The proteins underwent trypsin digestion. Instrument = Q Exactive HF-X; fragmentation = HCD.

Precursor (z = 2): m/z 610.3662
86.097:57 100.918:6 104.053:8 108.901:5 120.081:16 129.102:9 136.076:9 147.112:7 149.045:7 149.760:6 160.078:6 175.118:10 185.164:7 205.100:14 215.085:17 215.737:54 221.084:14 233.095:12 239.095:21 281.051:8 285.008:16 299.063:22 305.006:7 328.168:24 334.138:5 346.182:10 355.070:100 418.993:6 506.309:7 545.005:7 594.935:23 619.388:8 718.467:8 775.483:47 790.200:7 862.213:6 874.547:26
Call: MTIVGVILAFR, probability 99%
PTMs: none
Formula: C57H98N14O13S
Calculated mass: 1218.7159 Da
Share of listed intensity explained: 43%
Stretches of unproven order: M1-T2, L8-F10
Matched peaks: 86.097 Imm-L/I; 104.053 Imm-M; 120.081 Imm-F; 175.118 y1; 205.100 a2; 215.085 b2-H2O; 233.095 b2; 328.168 b3-H2O; 346.182 b3; 506.309 y4; 619.388 y5; 718.467 y6; 775.483 y7; 874.547 y8